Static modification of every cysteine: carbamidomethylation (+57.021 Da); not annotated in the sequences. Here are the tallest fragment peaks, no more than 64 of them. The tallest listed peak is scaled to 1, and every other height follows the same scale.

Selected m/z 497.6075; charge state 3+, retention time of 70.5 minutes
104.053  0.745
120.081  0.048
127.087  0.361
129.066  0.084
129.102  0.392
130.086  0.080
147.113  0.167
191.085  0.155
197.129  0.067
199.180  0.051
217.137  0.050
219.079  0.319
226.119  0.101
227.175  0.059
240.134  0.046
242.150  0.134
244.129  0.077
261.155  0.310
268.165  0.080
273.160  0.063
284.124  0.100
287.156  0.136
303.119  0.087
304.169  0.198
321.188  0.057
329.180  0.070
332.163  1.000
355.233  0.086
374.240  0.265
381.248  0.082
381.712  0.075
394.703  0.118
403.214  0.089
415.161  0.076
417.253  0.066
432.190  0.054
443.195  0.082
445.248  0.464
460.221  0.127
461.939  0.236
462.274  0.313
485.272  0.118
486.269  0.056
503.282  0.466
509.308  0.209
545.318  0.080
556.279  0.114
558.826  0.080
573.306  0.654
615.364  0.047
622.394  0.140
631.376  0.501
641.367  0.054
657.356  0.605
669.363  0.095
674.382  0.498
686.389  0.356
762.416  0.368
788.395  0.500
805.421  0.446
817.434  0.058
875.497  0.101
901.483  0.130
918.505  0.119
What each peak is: y1 147.113, y2 261.155, y3 374.240, y4 503.282, y5 674.382, y6 805.421, y6^2+ 403.214, y7 918.505, b2 219.079, b3 332.163, b4 445.248, b5 573.306, b6 686.389, b7 817.434, y1-H2O 129.102, y1-NH3 130.086, y2-NH3 244.129, y4-H2O 485.272, y5-NH3 657.356, y5-NH3^2+ 329.180, y6-NH3 788.395, y6-NH3^2+ 394.703, y7-NH3 901.483, b3-CH4SO 268.165, b4-CH4SO 381.248, b5-CH4SO 509.308, b5-NH3 556.279, b6-CH4SO 622.394, b6-NH3 669.363, a2 191.085, a3 304.169, a4 417.253, internal-IL-CO 199.180, internal-IL 227.175, internal-LQ 242.150, internal-ILQ 355.233, internal-MK(carb)E 432.190, imm M 104.053
Proposed sequence: M(ox)AILQIMK(carb)ELNK (0.90)
Modifications: oxidation on M1 and carbamylation on K8
Calculated mass: 1489.7997 Da
Bonds covered: 10 of 11
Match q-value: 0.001
Protein's organism: Homo sapiens
Measured neutral mass: 1489.801 Da

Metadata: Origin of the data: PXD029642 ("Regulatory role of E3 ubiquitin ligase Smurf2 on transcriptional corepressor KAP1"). The sample under study is from Homo sapiens. Cleaved with trypsin. Precursors were fragmented using HCD; instrument: Q Exactive.